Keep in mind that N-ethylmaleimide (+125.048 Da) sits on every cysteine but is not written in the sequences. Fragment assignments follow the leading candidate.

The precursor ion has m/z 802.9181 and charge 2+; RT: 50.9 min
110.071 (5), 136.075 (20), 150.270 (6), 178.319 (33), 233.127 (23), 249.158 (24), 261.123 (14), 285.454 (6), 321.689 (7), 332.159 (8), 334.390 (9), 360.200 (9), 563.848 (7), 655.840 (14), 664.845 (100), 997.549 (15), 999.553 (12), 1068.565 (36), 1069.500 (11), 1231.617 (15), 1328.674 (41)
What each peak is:
y11^2+: 664.85
y11: 1328.67
y9: 1068.57
a2: 249.16
internal-YP-CO: 233.13
Imm-Y: 136.08
y8: 997.55
y10: 1231.62
internal-YP: 261.12
y11-H2O^2+: 655.84
internal-PYA: 332.16
Imm-H: 110.07
Assignment: IYPYATEEQLHLK (prob. 90%)
PTMs: none
Molecular formula: C75H113N17O22
Precursor mass error: -1.8 ppm
Bond coverage: 4 of 12
Neutral mass: 1603.822 Da
Residues whose order the peaks leave open: I1-Y2, T6-K13

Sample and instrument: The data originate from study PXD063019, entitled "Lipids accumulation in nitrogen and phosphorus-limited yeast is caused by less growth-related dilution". The study's record names Yarrowia lipolytica and Rhodotorula toruloides. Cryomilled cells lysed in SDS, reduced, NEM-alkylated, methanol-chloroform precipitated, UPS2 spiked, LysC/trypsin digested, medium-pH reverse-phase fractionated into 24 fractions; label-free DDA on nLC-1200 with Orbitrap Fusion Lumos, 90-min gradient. Recorded for this sample: strain: IFO0880; material: cells; method: label-free data-dependent acquisition, Orbitrap Fusion Lumos. Digested with trypsin. Fragmented by HCD.